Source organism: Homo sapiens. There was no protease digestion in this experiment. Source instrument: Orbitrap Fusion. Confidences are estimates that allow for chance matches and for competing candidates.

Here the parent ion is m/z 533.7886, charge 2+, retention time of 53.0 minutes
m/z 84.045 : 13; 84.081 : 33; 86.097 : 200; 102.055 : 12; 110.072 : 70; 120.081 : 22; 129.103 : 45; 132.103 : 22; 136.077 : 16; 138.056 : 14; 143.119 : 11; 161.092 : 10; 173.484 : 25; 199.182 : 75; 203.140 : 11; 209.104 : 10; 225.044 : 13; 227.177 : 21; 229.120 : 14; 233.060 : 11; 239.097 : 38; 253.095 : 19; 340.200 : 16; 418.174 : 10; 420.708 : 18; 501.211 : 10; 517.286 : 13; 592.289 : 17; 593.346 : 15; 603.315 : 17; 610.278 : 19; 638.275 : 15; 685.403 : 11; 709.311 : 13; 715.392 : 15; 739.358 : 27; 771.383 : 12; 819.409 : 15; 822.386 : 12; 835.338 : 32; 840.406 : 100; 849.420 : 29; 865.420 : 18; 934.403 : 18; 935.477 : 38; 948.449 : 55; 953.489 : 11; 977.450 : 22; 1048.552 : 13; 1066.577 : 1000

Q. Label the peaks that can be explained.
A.
132.103	y1
203.140	y2
340.200	y3
592.289	y5
739.358	y6
840.406	y7
420.708	y7(2+)
953.489	y8
227.177	b2
935.477	b8
822.386	y7-H2O
199.182	a2
1066.577	p
501.211	int(TFHD)
86.097	L/I immonium
110.072	H immonium
120.081	F immonium

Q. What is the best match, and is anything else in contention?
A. LITFHDHAL (99%)

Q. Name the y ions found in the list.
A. y1, y2, y3, y5, y6, y7 and y8.

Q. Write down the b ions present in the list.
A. b2 and b8.

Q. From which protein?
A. Cytochrome c oxidase subunit 2 (MT-CO2, P00403), residues 20 to 28.